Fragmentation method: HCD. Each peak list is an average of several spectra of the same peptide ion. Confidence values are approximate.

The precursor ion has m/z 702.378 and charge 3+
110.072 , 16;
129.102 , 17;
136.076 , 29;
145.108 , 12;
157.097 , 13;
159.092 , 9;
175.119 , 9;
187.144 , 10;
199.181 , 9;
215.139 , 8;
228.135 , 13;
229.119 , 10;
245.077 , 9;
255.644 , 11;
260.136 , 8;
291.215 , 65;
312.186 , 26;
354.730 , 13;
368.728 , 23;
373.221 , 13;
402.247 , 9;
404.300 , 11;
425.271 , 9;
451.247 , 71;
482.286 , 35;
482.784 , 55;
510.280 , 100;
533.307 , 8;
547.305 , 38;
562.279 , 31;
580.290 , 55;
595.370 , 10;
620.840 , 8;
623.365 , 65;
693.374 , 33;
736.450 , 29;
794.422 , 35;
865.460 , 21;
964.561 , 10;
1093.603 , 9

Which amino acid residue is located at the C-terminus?
That is lysine (K).

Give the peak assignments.
y1 +K(itraq4) 291.22, y2 +C(cam) 451.25, y3 +E 580.29, y4 +L 693.37, y5 +T 794.42, y6 +A 865.46, b1 +(itraq4)-D 260.14, b2 +L 373.22, b3 +H 510.28, b3(2+) 255.64, b4 +I 623.37, b4(2+) 312.19, b5 +I 736.45, b5(2+) 368.73, b6(2+) +L 425.27, b7 +D 964.56, b7(2+) 482.78, b8 +E 1093.60, b8(2+) 547.31, b9(2+) +F 620.84, y3-H2O 562.28, a3 482.29, a4 595.37, TL-CO internal 187.14, TL internal 215.14, LD internal 229.12, DE internal 245.08, immonium H 110.07, whole tag 145.11

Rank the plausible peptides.
(itraq4)-DLHIILDEFATLEC(cam)K(itraq4) (prob. 99%)